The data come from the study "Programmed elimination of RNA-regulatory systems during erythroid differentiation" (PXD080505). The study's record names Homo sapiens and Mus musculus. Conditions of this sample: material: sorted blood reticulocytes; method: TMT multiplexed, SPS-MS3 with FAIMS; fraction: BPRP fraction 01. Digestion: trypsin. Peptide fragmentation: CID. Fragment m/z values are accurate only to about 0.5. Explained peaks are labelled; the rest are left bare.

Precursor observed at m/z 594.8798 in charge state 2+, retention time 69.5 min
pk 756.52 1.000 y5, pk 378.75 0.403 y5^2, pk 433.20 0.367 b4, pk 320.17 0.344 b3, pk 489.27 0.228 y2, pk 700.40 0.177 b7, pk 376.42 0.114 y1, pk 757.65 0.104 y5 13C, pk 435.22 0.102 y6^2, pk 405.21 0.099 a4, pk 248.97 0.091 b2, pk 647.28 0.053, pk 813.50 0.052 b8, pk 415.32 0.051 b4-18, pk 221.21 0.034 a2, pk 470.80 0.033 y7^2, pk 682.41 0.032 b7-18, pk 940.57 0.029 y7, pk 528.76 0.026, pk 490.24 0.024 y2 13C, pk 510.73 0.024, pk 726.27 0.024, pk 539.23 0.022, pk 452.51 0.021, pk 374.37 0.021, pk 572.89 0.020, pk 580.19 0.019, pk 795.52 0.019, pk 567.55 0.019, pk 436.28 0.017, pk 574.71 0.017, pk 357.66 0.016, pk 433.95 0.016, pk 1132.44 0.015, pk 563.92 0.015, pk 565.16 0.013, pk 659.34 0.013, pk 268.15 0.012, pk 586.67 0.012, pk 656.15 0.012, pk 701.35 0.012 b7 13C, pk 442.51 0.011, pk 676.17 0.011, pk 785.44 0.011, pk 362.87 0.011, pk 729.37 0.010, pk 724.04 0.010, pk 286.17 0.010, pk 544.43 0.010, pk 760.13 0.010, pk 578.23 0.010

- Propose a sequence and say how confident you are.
  TFALPGIIK[TMT6plex] - 99%

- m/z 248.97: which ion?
  The peak at m/z 248.97 belongs to b2, i.e. the first 2 residues (TF), charge 1+.

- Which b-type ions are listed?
  b2, b3, b4, b7 and b8.

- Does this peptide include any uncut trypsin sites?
  Zero missed sites.